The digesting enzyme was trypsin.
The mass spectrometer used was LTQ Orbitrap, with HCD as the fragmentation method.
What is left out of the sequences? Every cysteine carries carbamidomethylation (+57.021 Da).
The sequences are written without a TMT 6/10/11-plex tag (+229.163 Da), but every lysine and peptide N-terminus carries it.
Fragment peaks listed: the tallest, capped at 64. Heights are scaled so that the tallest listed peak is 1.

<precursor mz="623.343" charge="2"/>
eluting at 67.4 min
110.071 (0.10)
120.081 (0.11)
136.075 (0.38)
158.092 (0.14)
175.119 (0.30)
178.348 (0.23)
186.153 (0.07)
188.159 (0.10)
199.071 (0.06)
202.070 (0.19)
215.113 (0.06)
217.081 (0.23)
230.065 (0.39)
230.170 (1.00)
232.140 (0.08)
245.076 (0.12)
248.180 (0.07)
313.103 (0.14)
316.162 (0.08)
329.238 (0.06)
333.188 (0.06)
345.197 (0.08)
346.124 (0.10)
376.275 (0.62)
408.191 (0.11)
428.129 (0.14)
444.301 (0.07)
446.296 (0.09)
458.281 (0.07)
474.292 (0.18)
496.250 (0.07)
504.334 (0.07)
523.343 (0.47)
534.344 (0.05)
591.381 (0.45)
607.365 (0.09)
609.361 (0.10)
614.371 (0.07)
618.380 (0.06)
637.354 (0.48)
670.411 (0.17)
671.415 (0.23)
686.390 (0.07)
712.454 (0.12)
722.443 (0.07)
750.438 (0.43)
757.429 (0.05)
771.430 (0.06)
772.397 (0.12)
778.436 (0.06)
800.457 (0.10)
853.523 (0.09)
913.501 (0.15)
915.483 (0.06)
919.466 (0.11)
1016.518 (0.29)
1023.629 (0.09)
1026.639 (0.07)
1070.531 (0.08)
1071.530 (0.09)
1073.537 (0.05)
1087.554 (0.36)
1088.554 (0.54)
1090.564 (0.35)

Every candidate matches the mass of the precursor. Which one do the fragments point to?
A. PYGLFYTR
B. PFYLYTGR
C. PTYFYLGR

B - PFYLYTGR. Matching the b and y ions to the spectrum gives 2 for A, 10 for B and 3 for C.

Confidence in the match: very high, 99%
Explained peaks: 230.170 -> whole tag, 637.354 -> b3, 750.438 -> b4, 136.075 -> Y immonium, 175.119 -> y1, 474.292 -> b2, 913.501 -> b5, 158.092 -> y1-NH3, 772.397 -> y6, 120.081 -> F immonium, 919.466 -> y7, 609.361 -> a3, 446.296 -> a2, 316.162 -> y3-NH3, 232.140 -> y2, 496.250 -> y4, 722.443 -> a4, 215.113 -> y2-NH3, 333.188 -> y3